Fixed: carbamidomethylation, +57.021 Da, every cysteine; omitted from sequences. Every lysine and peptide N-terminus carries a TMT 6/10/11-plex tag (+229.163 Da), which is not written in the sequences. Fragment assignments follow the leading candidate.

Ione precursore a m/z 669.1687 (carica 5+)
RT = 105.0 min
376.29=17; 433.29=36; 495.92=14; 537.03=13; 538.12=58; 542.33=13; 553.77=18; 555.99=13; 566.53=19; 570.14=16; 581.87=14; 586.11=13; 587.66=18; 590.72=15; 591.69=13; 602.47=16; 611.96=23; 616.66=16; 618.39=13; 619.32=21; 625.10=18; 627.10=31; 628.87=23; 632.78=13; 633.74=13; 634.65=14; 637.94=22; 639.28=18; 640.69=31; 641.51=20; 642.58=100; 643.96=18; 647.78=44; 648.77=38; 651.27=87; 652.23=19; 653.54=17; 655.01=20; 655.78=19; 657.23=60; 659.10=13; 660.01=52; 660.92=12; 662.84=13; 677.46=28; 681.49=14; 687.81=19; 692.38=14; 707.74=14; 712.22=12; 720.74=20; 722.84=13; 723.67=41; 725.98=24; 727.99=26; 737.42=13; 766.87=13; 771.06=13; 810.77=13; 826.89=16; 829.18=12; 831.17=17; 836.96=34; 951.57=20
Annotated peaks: 657.23 -> b4+ | 433.29 -> y2+ | 951.57 -> b16++ | 376.29 -> y1+
Candidate sequences:
1. LQDAFSAIGQNADLDLPQIAVVGGQSAGK	0.60
2. none of these	0.40
Neutral mass: 3340.807 Da

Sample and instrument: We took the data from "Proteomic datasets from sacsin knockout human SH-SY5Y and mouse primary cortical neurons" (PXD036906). organism=Mus musculus. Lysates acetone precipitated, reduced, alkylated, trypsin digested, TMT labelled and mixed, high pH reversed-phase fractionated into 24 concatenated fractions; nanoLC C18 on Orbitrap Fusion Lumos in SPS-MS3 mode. Peptides were generated by digestion with trypsin. Fragmentation = CID. Fragment m/z values are accurate only to about 0.5.